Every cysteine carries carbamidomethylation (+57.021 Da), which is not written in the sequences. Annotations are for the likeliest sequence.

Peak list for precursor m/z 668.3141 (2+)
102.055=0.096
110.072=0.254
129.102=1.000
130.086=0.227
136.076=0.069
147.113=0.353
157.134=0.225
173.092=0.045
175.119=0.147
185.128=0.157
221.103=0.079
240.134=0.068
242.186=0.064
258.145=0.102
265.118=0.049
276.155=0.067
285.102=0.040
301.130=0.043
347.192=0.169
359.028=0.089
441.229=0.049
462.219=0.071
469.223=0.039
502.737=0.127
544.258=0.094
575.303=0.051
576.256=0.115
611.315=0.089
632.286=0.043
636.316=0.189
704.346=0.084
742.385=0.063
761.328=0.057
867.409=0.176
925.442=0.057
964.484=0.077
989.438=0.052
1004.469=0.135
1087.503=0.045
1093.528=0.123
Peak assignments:
147.11 → y_1
276.16 → y_2
347.19 → y_3
462.22 → y_4
575.30 → y_5
704.35 → y_6
867.41 → y_7
1004.47 → y_8
502.74 → y_8++
576.26 → y_9++
185.13 → b_2
469.22 → b_4
632.29 → b_5
761.33 → b_6
989.44 → b_8
129.10 → y_1-H2O
130.09 → y_1-NH3
258.15 → y_2-H2O
1087.50 → y_9-CH4SO
544.26 → y_9-CH4SO++
925.44 → b_8-CH4SO
157.13 → a_2
441.23 → a_4
636.32 → prec-CH4SO++
285.10 → internal M(+15.99)H
301.13 → internal HY
102.06 → Imm-E
110.07 → Imm-H
136.08 → Imm-Y
Plausible peptides:
1. ALM(+15.99)HYEIDAEK 0.99
Theoretical neutral mass: 1334.6177 Da
Precursor mass error: -3.0 ppm
From protein: NADH dehydrogenase (Quinone) (Cthe_0341, A3DCA0)
Observed mass: 1334.614 Da

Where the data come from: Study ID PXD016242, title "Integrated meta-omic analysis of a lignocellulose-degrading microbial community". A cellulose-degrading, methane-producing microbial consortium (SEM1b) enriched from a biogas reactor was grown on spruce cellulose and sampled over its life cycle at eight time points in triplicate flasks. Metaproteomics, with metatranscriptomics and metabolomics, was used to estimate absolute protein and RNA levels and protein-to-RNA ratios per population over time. Recorded for this sample: organism: SEM1b microbial consortium (Ruminiclostridium thermocellum, Coprothermobacter proteolyticus, Methanothermobacter thermautotrophicus and others); material: cells from culture; medium: spruce cellulose medium; time: 13 h. Enzyme used for proteolysis: trypsin. Spectra from Q Exactive, fragmentation method HCD.